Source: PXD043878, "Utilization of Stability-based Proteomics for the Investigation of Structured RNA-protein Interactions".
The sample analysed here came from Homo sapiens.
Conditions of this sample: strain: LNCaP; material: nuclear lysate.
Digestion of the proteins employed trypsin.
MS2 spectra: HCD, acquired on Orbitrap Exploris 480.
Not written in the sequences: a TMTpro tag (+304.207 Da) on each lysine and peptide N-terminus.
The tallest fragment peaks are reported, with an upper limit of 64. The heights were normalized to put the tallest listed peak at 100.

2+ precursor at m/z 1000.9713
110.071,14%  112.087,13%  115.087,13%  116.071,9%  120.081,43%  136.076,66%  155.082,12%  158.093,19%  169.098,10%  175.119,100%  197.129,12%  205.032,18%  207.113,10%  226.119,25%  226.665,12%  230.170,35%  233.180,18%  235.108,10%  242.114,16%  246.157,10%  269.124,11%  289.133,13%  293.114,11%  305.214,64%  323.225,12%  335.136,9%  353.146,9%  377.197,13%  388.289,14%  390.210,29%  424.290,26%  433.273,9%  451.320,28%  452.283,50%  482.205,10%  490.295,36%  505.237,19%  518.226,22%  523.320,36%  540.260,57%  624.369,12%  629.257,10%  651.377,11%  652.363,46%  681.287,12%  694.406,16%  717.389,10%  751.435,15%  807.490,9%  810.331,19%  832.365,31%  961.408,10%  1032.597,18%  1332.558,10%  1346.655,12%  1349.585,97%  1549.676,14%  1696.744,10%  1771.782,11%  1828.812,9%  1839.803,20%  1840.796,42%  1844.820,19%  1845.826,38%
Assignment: FAQ(deam)PGSFEYEYAMR
Est. probability: 0.99
Precursor mass error: -1.5 ppm
Bond coverage: 8 of 13
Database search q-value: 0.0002
Source protein: Non-POU domain-containing octamer-binding protein (NONO, Q15233)
Protein positions: 257-270
Taxon: Homo sapiens
Precursor neutral mass: 1999.928 Da
Order not shown by the fragments: P4-F7, Y9-E10, A12-M13
Annotation: 175.12 y1, 1349.59 y11, 136.08 imm Y, 305.21 tag ion, 540.26 y4, 452.28 b1, 652.36 b3, 120.08 imm F, 523.32 b2, 832.37 y6, 424.29 a1, 518.23 internal-PGSFE, 158.09 y1-NH3, 242.11 internal-PGS, 1549.68 y13, 377.20 y3, 112.09 imm R-NH3, 289.13 y2-NH3, 155.08 internal-PG, 624.37 a3, 681.29 internal-PGSFEY, 293.11 internal-EY, 961.41 y7, 235.11 internal-SF, 207.11 internal-SF-CO, 1332.56 y11-NH3